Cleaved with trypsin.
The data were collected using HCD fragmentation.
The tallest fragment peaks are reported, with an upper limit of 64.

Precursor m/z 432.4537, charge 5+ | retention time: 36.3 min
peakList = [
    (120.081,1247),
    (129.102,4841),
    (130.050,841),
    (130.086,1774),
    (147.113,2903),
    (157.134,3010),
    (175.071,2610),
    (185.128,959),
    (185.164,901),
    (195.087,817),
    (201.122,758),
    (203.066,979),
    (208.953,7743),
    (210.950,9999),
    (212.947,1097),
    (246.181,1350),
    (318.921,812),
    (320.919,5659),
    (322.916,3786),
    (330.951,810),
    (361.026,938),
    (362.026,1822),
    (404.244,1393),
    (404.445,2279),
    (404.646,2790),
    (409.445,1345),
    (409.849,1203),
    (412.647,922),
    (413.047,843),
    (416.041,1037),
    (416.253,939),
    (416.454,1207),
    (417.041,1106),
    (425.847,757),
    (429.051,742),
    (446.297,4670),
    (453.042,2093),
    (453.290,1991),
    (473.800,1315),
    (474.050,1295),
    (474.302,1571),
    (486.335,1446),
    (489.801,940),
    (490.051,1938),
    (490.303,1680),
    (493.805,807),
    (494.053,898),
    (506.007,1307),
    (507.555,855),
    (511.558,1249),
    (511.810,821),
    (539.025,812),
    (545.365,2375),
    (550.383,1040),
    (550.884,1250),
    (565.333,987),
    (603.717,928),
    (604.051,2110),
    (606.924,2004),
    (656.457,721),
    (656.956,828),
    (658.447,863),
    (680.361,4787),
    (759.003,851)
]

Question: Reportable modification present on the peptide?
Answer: Yes (oxidation on M3).

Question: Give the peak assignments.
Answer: 147.113 (y1+ +K), 246.181 (y2+ +V), 446.297 (y4+ +SL), 545.365 (y5+ +V), 658.447 (y6+ +I), 486.335 (y9++ +KGK), 550.383 (y10++ +K), 606.924 (y11++ +I), 656.457 (y12++ +V), 506.007 (y14+++ +GF), 539.025 (y15+++ +V), 603.717 (y17+++ +GH), 409.445 (y19^5 +SM(ox)), 203.066 (b2+ +DS), 129.102 (y1-H2O+), 130.086 (y1-NH3+), 175.071 (a2+), 429.051 (p-NH3^5), 120.081 (immonium F), 550.884 (y10++ M+1), 656.956 (y12++ M+1)

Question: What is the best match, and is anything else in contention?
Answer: DSM(ox)GHVGFVIKKGKIVSLVK (0.99)